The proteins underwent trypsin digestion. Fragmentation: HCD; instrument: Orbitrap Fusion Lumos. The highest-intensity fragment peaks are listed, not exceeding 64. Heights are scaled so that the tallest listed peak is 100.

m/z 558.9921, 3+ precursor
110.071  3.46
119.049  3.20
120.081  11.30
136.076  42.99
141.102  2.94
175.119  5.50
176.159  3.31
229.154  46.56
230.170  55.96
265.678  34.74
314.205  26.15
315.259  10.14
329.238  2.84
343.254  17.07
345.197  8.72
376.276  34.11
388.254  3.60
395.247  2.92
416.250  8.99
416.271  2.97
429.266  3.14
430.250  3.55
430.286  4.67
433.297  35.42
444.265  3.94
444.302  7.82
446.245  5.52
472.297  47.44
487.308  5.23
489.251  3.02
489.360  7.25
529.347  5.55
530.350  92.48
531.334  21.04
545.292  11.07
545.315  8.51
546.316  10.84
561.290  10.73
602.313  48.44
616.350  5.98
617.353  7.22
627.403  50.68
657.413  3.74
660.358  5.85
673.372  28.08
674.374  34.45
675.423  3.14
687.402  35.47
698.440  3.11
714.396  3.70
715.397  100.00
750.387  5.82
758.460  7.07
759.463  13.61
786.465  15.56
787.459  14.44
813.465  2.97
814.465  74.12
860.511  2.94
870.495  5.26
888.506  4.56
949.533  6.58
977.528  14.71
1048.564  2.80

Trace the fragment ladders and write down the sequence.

With m/z 558.9921 and charge 3+, the precursor has a neutral mass of 1673.954 Da.

y ladder from the C-terminus, baseline water + proton = 19.018:
y1 376.276: +357.258 = K(+229.16)
y2 433.297: +57.021 = G
y3 530.350: +97.053 = P
y4 627.403: +97.053 = P
y5 698.440: +71.037 = A
Beyond the last y ion, up to the whole peptide (MH+): 976.52 = an unassigned stretch

b ions read from the N-terminal end; the starting point is a proton (1.007):
b1 416.250: +415.243 = W with the terminal +229.16
b2 545.292: +129.042 = E
b3 602.313: +57.021 = G
b4 715.397: +113.084 = L/I
b5 814.465: +99.068 = V
b6 977.528: +163.063 = Y
b7 1048.564: +71.036 = A

Calculated mass 1673.955 Da; matched peptide [TMT6plex]-WEGLVYAPPGK[TMT6plex]. These steps cannot tell L from I.

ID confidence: 0.99
Peak annotations: 136.076: immonium Y; 230.170: whole tag; 265.678: y3^2+; 314.205: y4^2+; 376.276: y1; 388.254: a1; 416.250: b1; 416.271: y2-NH3; 433.297: y2; 530.350: y3; 545.292: b2; 602.313: b3; 627.403: y4; 687.402: a4; 698.440: y5; 715.397: b4; 786.465: a5; 814.465: b5; 949.533: a6; 977.528: b6; 1048.564: b7